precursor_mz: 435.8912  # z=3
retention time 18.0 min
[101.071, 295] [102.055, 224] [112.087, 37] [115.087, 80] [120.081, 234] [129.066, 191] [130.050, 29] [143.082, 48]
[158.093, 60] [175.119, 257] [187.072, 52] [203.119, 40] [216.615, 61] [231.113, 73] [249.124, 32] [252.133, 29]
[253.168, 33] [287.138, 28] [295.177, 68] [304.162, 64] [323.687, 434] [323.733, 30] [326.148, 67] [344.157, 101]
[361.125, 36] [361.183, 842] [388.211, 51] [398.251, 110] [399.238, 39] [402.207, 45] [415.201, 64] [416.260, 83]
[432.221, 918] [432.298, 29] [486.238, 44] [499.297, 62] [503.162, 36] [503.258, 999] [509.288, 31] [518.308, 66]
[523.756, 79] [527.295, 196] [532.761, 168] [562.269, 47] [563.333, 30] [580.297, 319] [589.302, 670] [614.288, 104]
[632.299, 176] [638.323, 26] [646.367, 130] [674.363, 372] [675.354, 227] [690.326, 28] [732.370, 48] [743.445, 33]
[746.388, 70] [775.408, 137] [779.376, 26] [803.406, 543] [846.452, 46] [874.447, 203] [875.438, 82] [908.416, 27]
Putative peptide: GALREFEAAGER (99%)
Formula: C55H88N18O19 | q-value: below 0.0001 | Protein: Methyl-coenzyme M reductase subunit alpha (mcrA, Q6LWZ5) | Organism: Methanococcus maripaludis | Neutral mass: 1304.652 Da | Order not fixed by the main ion series: G1-A2
Fragment assignments:
mz,ion
175.119,y1 +R
304.162,y2 +E
361.183,y3 +G
432.221,y4 +A
216.615,y4^2
503.258,y5 +A
252.133,y5^2
632.299,y6 +E
779.376,y7 +F
908.416,y8 +E
532.761,y9^2 +R
589.302,y10^2 +L
129.066,b2 +GA
398.251,b4 +LR
527.295,b5 +E
674.363,b6 +F
803.406,b7 +E
402.207,b7^2
874.447,b8 +A
158.093,y1-NH3
287.138,y2-NH3
344.157,y3-NH3
614.288,y6-H2O
523.756,y9-H2O^2
580.297,y10-H2O^2
509.288,b5-H2O
101.071,a2
499.297,a5
646.367,a6
775.408,a7
846.452,a8
115.087,int AA-CO
143.082,int AA
187.072,int GE
399.238,int LRE
102.055,Imm-E
112.087,Imm-R-NH3
120.081,Imm-F

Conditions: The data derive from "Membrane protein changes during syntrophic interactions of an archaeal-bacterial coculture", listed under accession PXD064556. Species listed for the study: Nitratidesulfovibrio vulgaris str. Hildenborough and Methanococcus maripaludis S2. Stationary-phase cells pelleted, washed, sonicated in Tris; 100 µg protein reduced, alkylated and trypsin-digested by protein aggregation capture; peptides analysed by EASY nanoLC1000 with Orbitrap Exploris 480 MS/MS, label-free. Recorded for this sample: treatment: monoculture; material: whole cells; medium: CCMA medium, anaerobic, 37 °C; time: stationary phase. Protease used: trypsin. Data were collected with HCD fragmentation on Orbitrap Exploris 480.